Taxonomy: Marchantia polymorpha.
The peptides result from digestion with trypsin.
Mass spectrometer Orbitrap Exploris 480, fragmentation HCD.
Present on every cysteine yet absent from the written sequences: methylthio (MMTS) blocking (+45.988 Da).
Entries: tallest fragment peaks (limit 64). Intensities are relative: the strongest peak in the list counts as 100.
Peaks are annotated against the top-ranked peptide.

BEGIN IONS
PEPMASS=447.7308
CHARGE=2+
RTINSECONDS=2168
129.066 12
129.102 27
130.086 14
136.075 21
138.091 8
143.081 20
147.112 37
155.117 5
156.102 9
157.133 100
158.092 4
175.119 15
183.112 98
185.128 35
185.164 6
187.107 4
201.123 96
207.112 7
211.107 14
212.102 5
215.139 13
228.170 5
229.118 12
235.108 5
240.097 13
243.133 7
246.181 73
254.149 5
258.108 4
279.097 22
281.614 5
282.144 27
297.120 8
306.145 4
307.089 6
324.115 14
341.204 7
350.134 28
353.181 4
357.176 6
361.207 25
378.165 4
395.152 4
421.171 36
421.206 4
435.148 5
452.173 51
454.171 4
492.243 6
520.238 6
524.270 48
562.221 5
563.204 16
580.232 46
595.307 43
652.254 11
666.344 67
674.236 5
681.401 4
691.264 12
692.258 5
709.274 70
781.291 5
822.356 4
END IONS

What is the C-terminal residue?
K = lysine.

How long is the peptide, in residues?
8 residues long.

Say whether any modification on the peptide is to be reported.
No.

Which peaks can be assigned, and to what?
201.123 -> a_2, 246.181 -> y_2, 666.344 -> y_6, 524.270 -> y_4, 595.307 -> y_5, 147.112 -> y_1, 421.171 -> int. AAYD, 350.134 -> int. AYD, 129.102 -> y_1-H2O, 282.144 -> b_3-H2O, 361.207 -> y_3, 136.075 -> Imm-Y, 211.107 -> b_2-H2O, 130.086 -> y_1-NH3, 229.118 -> b_2, 228.170 -> y_2-H2O, 353.181 -> b_4-H2O, 378.165 -> int. YDV, 306.145 -> int. AAY

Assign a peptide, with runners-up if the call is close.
{"EVAAYDVK": "very high, 99%"}
Further peaks fit a co-eluting peptide: ALEQGACR/2 at m/z 447.20, with 175.119 -> y_1, 185.128 -> b_2, 324.115 -> y_2, 395.152 -> y_3, 452.173 -> y_4, 580.232 -> y_5, 709.274 -> y_6, 822.356 -> y_7